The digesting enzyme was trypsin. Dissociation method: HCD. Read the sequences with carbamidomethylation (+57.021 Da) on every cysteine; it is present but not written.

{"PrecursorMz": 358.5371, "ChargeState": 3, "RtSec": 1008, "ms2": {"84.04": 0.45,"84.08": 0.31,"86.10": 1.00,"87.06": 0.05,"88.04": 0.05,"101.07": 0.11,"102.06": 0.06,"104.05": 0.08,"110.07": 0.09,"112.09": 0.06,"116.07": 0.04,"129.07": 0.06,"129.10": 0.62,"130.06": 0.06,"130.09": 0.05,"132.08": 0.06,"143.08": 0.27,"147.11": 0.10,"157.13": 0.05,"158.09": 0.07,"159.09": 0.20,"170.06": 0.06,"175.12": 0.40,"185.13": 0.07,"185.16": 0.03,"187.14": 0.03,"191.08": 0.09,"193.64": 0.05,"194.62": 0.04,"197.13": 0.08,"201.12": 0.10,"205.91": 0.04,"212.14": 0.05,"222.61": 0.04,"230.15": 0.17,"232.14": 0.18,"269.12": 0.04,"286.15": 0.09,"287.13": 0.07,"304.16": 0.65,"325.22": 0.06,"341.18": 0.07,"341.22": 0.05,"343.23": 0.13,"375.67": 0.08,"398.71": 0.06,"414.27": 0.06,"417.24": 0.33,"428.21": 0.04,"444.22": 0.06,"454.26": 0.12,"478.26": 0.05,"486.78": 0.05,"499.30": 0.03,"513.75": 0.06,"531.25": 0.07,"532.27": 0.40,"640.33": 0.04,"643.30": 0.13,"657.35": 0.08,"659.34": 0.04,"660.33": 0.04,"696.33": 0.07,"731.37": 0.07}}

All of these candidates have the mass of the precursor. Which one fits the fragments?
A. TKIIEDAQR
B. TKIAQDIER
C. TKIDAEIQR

TKIAQDIER, option B.

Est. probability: 99%
Explained peaks:
  84.04 immonium E-H2O
  84.08 immonium K-NH3
  86.10 immonium L/I
  88.04 immonium D
  101.07 immonium Q
  102.06 immonium E
  112.09 immonium R-NH3
  157.13 IA-CO internal
  158.09 y1-NH3
  175.12 y1
  185.13 IA internal
  212.14 b2-H2O
  230.15 b2
  286.15 y2-H2O
  287.13 y2-NH3
  304.16 y2
  325.22 b3-H2O
  343.23 b3
  414.27 b4
  417.24 y3
  428.21 IAQD internal
  478.26 y8-NH3²⁺
  486.78 y8²⁺
  532.27 y4
  640.33 b6-NH3
  643.30 y5-NH3
  657.35 b6
  660.33 y5
  731.37 y6